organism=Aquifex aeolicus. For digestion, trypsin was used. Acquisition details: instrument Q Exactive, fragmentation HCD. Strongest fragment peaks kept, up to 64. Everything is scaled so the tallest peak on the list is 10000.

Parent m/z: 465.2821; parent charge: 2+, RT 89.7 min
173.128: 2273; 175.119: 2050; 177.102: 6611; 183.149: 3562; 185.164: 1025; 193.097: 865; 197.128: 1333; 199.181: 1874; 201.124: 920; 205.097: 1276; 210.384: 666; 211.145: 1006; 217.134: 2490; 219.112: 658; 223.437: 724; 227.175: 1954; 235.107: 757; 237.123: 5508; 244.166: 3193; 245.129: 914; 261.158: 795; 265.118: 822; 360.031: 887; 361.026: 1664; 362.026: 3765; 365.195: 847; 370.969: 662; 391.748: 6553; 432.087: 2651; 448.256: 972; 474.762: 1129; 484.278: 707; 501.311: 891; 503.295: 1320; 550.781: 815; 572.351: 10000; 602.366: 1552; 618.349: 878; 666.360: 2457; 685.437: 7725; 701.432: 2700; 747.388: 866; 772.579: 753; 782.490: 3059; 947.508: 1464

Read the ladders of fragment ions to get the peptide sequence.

The precursor is at m/z 465.2821, its charge is 2+, and its neutral mass is 928.550 Da.

Starting from water plus a proton (19.018), the y series reads from the C-terminus:
y1 175.119: +156.101 = R
y? 501.311: +326.192 = a stretch of undetermined residues
y? 572.351: +71.040 = A
y? 685.437: +113.086 = L/I
y? 782.490: +97.053 = P
Gap between the last y ion and the whole peptide (MH+): 147.07 = F

These singly charged ions give only part of the sequence: FPLA[gap 326.192]R. I and L are not distinguished.

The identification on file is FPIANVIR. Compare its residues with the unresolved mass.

The gap of 326.192 is NVI, calculated 326.195.
Peptide mass: 928.549 Da (calculated).

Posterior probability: 0.99
Matched peaks:
175.119: y1
217.134: a2
245.129: b2
391.748: y7^2
501.311: y4
572.351: y5
685.437: y6
782.490: y7